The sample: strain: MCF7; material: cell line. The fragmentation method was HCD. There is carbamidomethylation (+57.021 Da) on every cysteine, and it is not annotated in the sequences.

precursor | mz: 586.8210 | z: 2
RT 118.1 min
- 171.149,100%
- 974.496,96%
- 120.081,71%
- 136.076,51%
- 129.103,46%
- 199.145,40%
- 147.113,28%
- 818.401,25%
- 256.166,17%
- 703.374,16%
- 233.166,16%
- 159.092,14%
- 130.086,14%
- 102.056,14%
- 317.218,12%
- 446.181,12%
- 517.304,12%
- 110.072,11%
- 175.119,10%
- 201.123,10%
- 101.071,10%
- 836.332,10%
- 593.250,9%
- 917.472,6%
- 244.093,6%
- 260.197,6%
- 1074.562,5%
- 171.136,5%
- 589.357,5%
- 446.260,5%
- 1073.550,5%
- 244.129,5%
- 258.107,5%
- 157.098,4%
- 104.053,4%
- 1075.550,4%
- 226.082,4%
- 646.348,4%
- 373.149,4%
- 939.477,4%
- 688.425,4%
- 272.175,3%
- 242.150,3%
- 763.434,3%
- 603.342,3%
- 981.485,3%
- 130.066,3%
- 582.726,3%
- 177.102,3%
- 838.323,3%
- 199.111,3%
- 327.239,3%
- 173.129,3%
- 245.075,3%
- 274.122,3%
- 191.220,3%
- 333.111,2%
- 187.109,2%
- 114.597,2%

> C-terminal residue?
It is lysine (K).

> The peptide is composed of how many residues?
Its length is 11 residues.

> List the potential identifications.
VVGVDWAEGLK (secure, 99%)

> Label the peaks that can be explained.
102.056: imm E
129.103: y1-H2O
130.086: y1-NH3
147.113: y1
157.098: internal VG
159.092: imm W
171.149: a2
199.145: b2
256.166: b3
258.107: internal AEG
260.197: y2
317.218: y3
373.149: internal DWA
446.260: y4
517.304: y5
703.374: y6
818.401: y7
917.472: y8
974.496: y9
1073.550: y10
1074.562: y10 iso1

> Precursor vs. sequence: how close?
The mass error is +3.2 ppm, as the calculated m/z is 586.8191.